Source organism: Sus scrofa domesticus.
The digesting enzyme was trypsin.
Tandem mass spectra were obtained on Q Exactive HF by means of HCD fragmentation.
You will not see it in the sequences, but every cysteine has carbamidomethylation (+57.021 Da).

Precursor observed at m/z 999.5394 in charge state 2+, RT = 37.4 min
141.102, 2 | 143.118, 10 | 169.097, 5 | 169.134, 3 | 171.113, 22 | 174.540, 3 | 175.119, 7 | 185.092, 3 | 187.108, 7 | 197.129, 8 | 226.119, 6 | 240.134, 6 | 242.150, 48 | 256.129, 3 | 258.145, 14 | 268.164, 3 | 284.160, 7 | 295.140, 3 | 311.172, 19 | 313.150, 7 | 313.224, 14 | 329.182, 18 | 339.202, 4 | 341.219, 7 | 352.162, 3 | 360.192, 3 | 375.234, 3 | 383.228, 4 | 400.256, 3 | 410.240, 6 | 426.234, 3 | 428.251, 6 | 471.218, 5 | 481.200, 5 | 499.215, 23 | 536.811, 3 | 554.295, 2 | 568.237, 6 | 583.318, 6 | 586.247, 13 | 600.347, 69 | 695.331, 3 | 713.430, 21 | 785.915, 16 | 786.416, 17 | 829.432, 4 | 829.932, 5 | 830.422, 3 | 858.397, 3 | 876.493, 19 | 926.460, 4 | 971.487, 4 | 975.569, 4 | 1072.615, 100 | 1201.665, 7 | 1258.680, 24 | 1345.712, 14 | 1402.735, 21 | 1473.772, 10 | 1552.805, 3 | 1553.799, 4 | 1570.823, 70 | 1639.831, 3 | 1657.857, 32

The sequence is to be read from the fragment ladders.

A neutral mass of 1997.064 Da follows from the precursor at m/z 999.5394 with charge 2+.

Series: y; read from: C-terminus; start: water plus a proton (19.018):
y1 175.119: +156.101 = R
y3 375.234: +200.115 = tentatively L/I + S, or T + V, order unknown
y5 600.347: +225.113 = tentatively P + Q, order unknown
y6 713.430: +113.083 = L/I
y7 876.493: +163.063 = Y
y8 975.569: +99.076 = V
y9 1072.615: +97.046 = P
y10 1201.665: +129.050 = E
y11 1258.680: +57.015 = G
y12 1345.712: +87.032 = S
y13 1402.735: +57.023 = G
y14 1473.772: +71.037 = A
y15 1570.823: +97.051 = P
y16 1657.857: +87.034 = S
The whole peptide (MH+) lies 340.21 above the last y ion, matching a gap, left open

Starting from a proton (1.007), the b series reads from the N-terminus:
b2 171.113: +170.106 = tentatively A + V, or G + L/I, order unknown
b3 242.150: +71.037 = A
b4 341.219: +99.069 = V
b5 428.251: +87.032 = S
b 926.460: +498.209 = a gap, left open

Partial sequence: [170.106 Da]AVSPAGSGEPVYL[225.113 Da][200.115 Da]R. I and L are not distinguished.

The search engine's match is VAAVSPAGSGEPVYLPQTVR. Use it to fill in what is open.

170.106: VA, 170.106 by calculation
225.113: PQ, 225.111 by calculation
200.115: TV, 200.116 by calculation
Calculated mass 1997.058 Da; observed 1997.064 Da.

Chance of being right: 99%
What each peak is:
141.102: internal-PA-CO
143.118: a2
169.097: internal-PA
169.134: internal-PV-CO
171.113: b2
175.119: y1
185.092: internal-SP
187.108: internal-VS
197.129: internal-PV
226.119: internal-PQ
240.134: internal-AVS-H2O
242.150: b3
256.129: internal-SPA
258.145: internal-AVS
284.160: internal-VSP
311.172: internal-QTV-H2O
313.150: internal-SPAG
313.224: a4
329.182: internal-QTV
339.202: internal-LPQ
341.219: b4
360.192: internal-PVY
375.234: y3
400.256: a5
410.240: b5-H2O
426.234: internal-PQTV
428.251: b5
499.215: internal-PAGSGE
583.318: y5-NH3
600.347: y5
713.430: y6
785.915: y15 2+
786.416: y15 2+ isotope
829.432: y16 2+
829.932: y16 2+ isotope
876.493: y7
926.460: b11
975.569: y8
1072.615: y9
1201.665: y10
1258.680: y11
1345.712: y12
1402.735: y13
1473.772: y14
1552.805: y15-H2O
1553.799: y15-NH3
1570.823: y15
1639.831: y16-H2O
1657.857: y16